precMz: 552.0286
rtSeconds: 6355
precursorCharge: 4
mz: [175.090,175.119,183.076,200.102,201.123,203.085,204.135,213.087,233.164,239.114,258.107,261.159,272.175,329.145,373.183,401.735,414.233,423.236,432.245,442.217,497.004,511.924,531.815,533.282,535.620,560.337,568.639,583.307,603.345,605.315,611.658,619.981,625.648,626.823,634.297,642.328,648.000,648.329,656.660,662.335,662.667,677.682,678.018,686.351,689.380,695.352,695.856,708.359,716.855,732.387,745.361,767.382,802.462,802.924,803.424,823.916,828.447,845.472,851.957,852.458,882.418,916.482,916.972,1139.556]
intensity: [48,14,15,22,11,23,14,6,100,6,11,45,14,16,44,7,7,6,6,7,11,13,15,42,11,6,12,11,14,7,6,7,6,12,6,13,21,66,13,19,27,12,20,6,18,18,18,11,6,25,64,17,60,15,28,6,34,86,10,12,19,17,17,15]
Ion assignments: 175.119: y1 +R; 533.282: y4 +AWT; 745.361: y6 +PD; 373.183: y6++; 882.418: y7 +H; 1139.556: y9 +KE; 626.823: y10++ +L; 695.352: y11++ +H; 851.957: y14++ +VLT; 916.482: y15++ +E; 677.682: y17+++ +AQ; 662.335: b11++; 686.351: y11-H2O++; 329.145: internal-AQE; 678.018: y17+++ iso1; 695.856: y11++ iso1; 852.458: y14++ iso1
Match: (carb)-MAQEVLTHLKEHPDAWTR, probability 99%
Elemental formula: C96H149N29O29S
Calculated monoisotopic mass: 2204.0797 Da
Precursor mass error: +2.5 ppm
Share of listed intensity explained: 28%
From protein: Exportin-1 (XPO1, O14980)
Position in protein: 45-62
Taxon: Homo sapiens
Observed mass: 2204.085 Da

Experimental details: Taxonomy: Homo sapiens. Conditions of this sample: strain: LoVo. Digestion protease: trypsin. Fragmentation technique: HCD.